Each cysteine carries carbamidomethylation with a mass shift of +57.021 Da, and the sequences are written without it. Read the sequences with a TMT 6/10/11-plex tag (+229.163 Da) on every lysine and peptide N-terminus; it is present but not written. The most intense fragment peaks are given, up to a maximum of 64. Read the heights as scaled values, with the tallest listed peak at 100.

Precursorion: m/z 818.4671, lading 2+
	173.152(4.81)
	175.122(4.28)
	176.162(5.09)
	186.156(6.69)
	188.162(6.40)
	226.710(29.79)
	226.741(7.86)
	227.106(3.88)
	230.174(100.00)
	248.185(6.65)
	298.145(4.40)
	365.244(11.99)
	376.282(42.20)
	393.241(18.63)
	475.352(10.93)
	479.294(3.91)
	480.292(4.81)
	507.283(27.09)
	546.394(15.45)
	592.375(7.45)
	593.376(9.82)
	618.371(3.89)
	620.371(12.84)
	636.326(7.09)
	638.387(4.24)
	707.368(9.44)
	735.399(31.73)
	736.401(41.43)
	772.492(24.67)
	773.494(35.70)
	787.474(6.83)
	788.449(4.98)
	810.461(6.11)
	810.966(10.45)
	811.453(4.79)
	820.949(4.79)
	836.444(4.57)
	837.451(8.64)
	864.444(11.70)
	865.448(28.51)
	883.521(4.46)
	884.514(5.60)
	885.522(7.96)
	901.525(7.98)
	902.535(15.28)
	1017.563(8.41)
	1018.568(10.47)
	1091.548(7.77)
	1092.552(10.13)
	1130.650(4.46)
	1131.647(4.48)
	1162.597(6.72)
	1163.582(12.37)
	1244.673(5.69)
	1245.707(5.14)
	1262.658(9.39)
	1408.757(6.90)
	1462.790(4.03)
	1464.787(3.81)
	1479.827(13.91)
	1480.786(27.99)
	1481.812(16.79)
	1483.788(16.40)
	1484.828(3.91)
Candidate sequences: {"YNIDEPEAVK": "confident, 99%"}
PTMs: only the fixed ones
Chemical formula: C68[13C]8H120N14[15N]2O23
Mass error: +16.8 ppm
Bonds covered: 8 of 9
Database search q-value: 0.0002
Measured neutral mass: 1634.920 Da
Residues whose order the peaks leave open: P6-E7
Peak identities:
230.174 cleaved tag
298.145 PEA internal
365.244 a1+
376.282 y1+
393.241 b1+
475.352 y2+
479.294 a2+
507.283 b2+
546.394 y3+
592.375 a3+
620.371 b3+
735.399 b4+
772.492 y5+
836.444 a5+
864.444 b5+
883.521 y6-H2O+
884.514 y6-NH3+

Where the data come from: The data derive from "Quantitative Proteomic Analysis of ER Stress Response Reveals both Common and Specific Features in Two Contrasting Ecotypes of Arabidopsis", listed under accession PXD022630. Species: Arabidopsis thaliana. The digesting enzyme was trypsin. Fragmentation: HCD; instrument: Q Exactive.